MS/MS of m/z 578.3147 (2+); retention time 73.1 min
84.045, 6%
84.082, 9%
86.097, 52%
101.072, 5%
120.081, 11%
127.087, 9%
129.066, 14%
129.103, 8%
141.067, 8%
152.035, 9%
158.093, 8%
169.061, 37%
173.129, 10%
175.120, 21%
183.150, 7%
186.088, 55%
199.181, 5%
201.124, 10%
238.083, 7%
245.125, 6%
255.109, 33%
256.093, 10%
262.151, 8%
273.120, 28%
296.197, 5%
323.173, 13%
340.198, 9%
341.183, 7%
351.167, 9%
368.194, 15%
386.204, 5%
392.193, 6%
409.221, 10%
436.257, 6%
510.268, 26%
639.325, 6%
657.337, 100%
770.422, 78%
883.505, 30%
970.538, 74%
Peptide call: GQSLIFTFSR - 99%
Formula: C53H82N14O15
Monoisotopic mass: 1154.6084 Da
Precursor mass error: +5.6 ppm
Measured neutral mass: 1154.615 Da
Stretches of unproven order: G1-Q2
Peaks accounted for: 175.12 is y1, 262.15 is y2, 409.22 is y3, 510.27 is y4, 657.34 is y5, 770.42 is y6, 883.51 is y7, 970.54 is y8, 186.09 is b2, 273.12 is b3, 386.20 is b4, 392.19 is y3-NH3, 639.33 is y5-H2O, 169.06 is b2-NH3, 255.11 is b3-H2O, 256.09 is b3-NH3, 368.19 is b4-H2O, 158.09 is a2, 245.13 is a3, 173.13 is internal SL-CO, 201.12 is internal SL, 84.05 is imm(Q-NH3), 86.10 is imm(L/I), 101.07 is imm(Q), 120.08 is imm(F)

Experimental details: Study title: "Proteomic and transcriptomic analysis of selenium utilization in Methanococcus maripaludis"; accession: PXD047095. The analysed material came from Methanococcus maripaludis. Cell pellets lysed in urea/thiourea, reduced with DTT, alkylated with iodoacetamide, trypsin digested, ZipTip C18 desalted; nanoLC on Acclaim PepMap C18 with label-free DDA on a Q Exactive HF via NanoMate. Sample details: strain: JJ (DSM 2067); genome: CP026606; material: cells; medium: McSe medium. The peptides come from proteins digested with trypsin. Precursors were fragmented using HCD.